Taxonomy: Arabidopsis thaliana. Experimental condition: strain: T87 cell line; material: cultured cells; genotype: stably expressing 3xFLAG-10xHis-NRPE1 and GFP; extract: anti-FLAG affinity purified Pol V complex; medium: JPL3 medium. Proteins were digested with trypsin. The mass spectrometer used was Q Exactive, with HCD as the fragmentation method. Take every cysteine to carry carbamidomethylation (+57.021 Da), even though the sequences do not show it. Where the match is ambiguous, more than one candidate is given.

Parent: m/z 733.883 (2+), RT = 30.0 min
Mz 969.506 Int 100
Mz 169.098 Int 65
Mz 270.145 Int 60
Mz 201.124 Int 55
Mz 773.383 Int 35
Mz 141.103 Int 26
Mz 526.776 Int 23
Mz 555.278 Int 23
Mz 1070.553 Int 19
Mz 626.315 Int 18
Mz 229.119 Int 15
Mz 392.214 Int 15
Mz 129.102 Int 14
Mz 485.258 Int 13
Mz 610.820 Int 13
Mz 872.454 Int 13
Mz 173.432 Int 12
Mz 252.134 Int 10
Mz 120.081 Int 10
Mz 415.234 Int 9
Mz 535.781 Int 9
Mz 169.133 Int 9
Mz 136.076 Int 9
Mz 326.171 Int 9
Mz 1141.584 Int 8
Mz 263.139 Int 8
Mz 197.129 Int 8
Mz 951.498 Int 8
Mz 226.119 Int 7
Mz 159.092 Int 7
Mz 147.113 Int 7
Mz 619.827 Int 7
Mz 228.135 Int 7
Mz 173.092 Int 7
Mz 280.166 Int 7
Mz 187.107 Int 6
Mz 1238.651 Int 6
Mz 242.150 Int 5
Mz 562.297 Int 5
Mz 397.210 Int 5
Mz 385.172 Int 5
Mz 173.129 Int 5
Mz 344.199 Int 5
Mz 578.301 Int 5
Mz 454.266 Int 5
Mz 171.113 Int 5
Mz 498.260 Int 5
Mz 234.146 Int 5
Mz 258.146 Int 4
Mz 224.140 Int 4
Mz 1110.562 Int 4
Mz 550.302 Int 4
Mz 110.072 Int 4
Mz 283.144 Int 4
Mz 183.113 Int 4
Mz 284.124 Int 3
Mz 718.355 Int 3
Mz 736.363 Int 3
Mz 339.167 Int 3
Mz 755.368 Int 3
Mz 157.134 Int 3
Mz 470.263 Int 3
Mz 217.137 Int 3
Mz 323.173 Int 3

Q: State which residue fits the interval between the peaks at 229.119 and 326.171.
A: The spacing comes out at 97.052. That corresponds to proline (P), residue mass 97.053.

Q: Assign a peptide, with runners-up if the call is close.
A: DLPATPVFAYGTSK
Confidence: secure

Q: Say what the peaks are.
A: y1 147.113 | y2 234.146 | y4 392.214 | y5 555.278 | y6 626.315 | y7 773.383 | y8 872.454 | y9 969.506 | y9²⁺ 485.258 | y10 1070.553 | y10²⁺ 535.781 | y11 1141.584 | y12 1238.651 | y12²⁺ 619.827 | b2 229.119 | b3 326.171 | b4 397.210 | b5 498.260 | y1-H2O 129.102 | y7-H2O 755.368 | y9-H2O 951.498 | y10-H2O²⁺ 526.776 | y11-H2O²⁺ 562.297 | y12-H2O²⁺ 610.820 | a2 201.124 | a5 470.263 | PA-CO internal 141.103 | PA internal 169.098 | PV-CO internal 169.133 | AT internal 173.092 | PV internal 197.129 | PAT-H2O internal 252.134 | PAT internal 270.145 | PVF internal 344.199 | PVFA internal 415.234 | PVFAY internal 578.301 | imm F 120.081 | imm Y 136.076